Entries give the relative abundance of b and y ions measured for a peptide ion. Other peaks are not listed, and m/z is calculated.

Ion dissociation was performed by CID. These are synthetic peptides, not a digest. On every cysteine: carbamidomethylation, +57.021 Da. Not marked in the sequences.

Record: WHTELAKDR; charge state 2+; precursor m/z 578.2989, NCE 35
175.119 9 y1
245.143 1 y4++
277.622 1 b4++
290.146 4 y2
324.146 65 b2
366.206 1 y6++
369.682 1 b6++
416.730 2 y7++
418.241 6 y3
425.193 7 b3
433.730 1 b7++
485.259 22 y8++
489.278 10 y4
554.236 9 b4
602.362 12 y5
667.320 6 b5
731.405 20 y6
738.357 5 b6
832.452 100 y7
866.452 3 b7
969.511 3 y8
981.479 21 b8

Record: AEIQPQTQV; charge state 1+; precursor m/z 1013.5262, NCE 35
314.171 1 b3
347.193 3 y3
442.230 2 b4
475.251 1 y4
539.282 1 b5
572.304 100 y5
667.341 6 b6
700.362 8 y6
768.389 14 b7
813.446 5 y7
896.447 40 b8
942.489 1 y8

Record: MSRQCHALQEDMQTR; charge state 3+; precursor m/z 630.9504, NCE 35
219.080 2 b2
252.123 8 b4++
268.136 3 y4++
276.167 8 y2
325.650 3 y5++
332.139 3 b5++
375.181 7 b3
400.668 55 b6++
404.225 12 y3
436.187 96 b7++
454.201 10 y7++
492.729 100 b8++
503.239 18 b4
510.743 10 y8++
535.266 63 y4
546.261 14 y9++
556.758 57 b9++
650.293 48 y5
663.270 17 b5
678.793 41 b11++
694.806 6 y11++
744.313 21 b12++
779.335 91 y6
800.329 42 b6
808.342 8 b13++
836.886 12 y13++
858.866 9 b14++
871.366 20 b7
880.402 9 y14++
907.394 85 y7
984.450 14 b8
1020.478 51 y8
1091.515 22 y9
1112.509 2 b9
1228.574 1 y10
1241.551 1 b10

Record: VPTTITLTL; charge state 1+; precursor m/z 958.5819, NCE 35
298.176 5 b3
346.234 1 y3
399.224 8 b4
447.281 3 y4
512.308 44 b5
560.365 2 y5
613.356 36 b6
661.413 4 y6
726.440 100 b7
762.461 2 y7
827.487 56 b8
859.513 8 y8

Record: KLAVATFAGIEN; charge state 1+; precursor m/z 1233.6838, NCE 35
412.292 1 b4
432.209 1 y4
483.329 4 b5
503.246 1 y5
584.377 6 b6
650.314 2 y6
731.445 23 b7
751.362 2 y7
802.482 31 b8
822.399 2 y8
859.504 13 b9
921.468 2 y9
972.588 100 b10
992.505 1 y10
1101.630 84 b11
1105.589 1 y11

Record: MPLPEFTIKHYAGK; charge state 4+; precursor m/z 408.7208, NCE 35
138.089 1 y3++
147.113 1 y1
192.436 1 y5+++
204.134 1 y2
219.621 1 y4++
229.101 1 b2
235.134 1 y6+++
272.829 1 y7+++
275.171 1 y3
288.150 1 y5++
306.512 1 y8+++
342.185 2 b3
352.198 1 y6++
355.534 10 y9+++
430.900 8 y11+++
438.235 1 y4
439.237 1 b4
453.237 1 b11+++
459.264 4 y8++
468.594 8 y12+++
476.916 1 b12+++
495.923 2 b13+++
500.945 100 y13+++
529.291 1 b9++
532.798 1 y9++
568.280 5 b5
575.294 1 y5
597.319 1 y10++
597.821 1 b10++
645.846 35 y11++
679.352 1 b11++
702.388 2 y12++
703.389 1 y6
715.348 1 b6
743.382 1 b13++
816.396 1 b7
816.473 1 y7
917.520 1 y8
929.480 1 b8
1064.589 1 y9

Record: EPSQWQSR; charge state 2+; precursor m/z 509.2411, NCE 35
175.119 10 y1
227.103 2 b2
262.151 100 y2
314.135 1 b3
352.677 5 y5++
390.210 87 y3
396.193 55 y6++
442.193 1 b4
444.720 4 y7++
576.289 96 y4
628.273 2 b5
704.347 6 y5
756.331 1 b6
791.379 7 y6
843.363 2 b7
888.432 1 y7

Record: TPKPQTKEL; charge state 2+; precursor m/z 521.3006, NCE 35
199.108 4 b2
261.145 4 y2
327.184 9 b6++
327.203 9 b3
358.203 2 y6++
389.239 5 y3
391.232 16 b7++
422.250 100 y7++
455.753 84 b8++
470.777 16 y8++
490.287 13 y4
552.314 6 b5
618.346 1 y5
653.362 9 b6
715.398 38 y6
781.457 34 b7
843.493 7 y7
910.499 1 b8
940.546 1 y8

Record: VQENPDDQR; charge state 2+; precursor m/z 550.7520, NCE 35
175.119 4 y1
228.134 11 b2
267.119 2 y4++
303.178 18 y2
315.646 2 y5++
357.177 3 b3
372.667 1 y6++
437.188 19 y7++
471.220 8 b4
501.218 20 y8++
533.231 100 y4
630.284 16 y5
683.299 3 b6
744.327 22 y6
798.326 6 b7
873.370 19 y7
926.385 4 b8

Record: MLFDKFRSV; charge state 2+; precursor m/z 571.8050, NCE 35
205.118 1 y2
245.132 18 b2
318.695 7 y5++
361.219 11 y3
376.208 5 y6++
392.200 7 b3
449.743 100 y7++
469.749 22 b7++
506.285 29 y8++
507.227 21 b4
508.288 42 y4
513.266 13 b8++
635.322 3 b5
636.383 43 y5
751.410 33 y6
782.391 5 b6
898.478 49 y7
938.492 2 b7
1011.562 5 y8
1025.524 1 b8

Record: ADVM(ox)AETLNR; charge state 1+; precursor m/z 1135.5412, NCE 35
402.246 1 y3
503.294 12 y4
504.212 1 b5
632.336 1 y5
633.255 1 b6
703.373 1 y6
734.303 1 b7
847.387 1 b8
949.477 100 y8
961.430 1 b9
1064.504 1 y9

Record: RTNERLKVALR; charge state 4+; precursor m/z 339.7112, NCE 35
144.605 1 y2++
175.119 12 y1
180.124 4 y3++
196.139 1 y5+++
229.658 19 y4++
233.834 1 y6+++
251.124 1 b4++
257.480 1 b6+++
258.156 2 b2
285.868 9 y7+++
288.203 36 y2
293.705 1 y5++
300.179 2 b7+++
329.175 21 b5++
333.202 53 b8+++
350.247 1 y6++
356.881 7 b9+++
359.240 82 y3
366.896 1 y9+++
372.199 6 b3
385.717 14 b6++
394.575 18 b10+++
400.579 4 y10+++
428.298 2 y7++
449.764 100 b7++
458.309 17 y4
492.819 2 y8++
499.299 7 b8++
501.242 4 b4
534.817 1 b9++
549.841 2 y9++
586.404 1 y5
591.359 1 b10++
600.365 2 y10++
657.343 1 b5
699.488 1 y6